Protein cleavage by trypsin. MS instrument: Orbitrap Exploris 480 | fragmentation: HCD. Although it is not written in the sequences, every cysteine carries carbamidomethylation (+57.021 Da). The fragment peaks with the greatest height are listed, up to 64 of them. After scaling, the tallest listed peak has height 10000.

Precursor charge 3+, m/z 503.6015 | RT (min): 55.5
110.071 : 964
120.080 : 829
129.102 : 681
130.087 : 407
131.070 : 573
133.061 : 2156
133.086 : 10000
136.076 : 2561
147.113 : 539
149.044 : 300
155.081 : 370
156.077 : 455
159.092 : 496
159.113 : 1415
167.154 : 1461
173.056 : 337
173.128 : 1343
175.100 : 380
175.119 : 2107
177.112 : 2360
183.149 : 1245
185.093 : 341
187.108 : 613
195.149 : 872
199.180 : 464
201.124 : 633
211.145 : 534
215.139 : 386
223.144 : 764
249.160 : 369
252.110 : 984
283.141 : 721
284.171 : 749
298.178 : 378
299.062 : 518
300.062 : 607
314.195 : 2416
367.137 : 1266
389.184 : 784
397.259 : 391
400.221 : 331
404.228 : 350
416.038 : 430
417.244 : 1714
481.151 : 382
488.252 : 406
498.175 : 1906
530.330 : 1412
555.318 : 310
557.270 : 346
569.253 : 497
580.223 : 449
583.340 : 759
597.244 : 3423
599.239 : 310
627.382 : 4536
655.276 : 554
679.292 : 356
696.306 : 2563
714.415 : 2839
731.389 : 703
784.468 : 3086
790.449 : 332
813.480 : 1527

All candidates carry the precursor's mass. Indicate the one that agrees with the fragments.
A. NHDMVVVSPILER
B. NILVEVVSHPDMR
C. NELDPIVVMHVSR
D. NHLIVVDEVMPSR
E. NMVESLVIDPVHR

A, sequence NHDMVVVSPILER. Series b and y, matched ions: 12 for A, 1 for B, 2 for C, 2 for D and 1 for E.

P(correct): 99%
Identified fragments: 627.38 y5, 597.24 b5, 714.42 y6, 696.31 b6, 314.20 y5²⁺, 175.12 y1, 498.18 b4, 417.24 y3, 813.48 y7, 159.11 internal VS-CO, 530.33 y4, 367.14 b3, 183.15 internal PI-CO, 252.11 b2, 110.07 imm. H, 389.18 b7-H2O²⁺, 187.11 internal VS, 211.15 internal PI, 569.25 a5, 580.22 b5-NH3, 481.15 b4-NH3, 298.18 internal SPI, 679.29 b6-NH3, 185.09 internal SP, 400.22 y3-NH3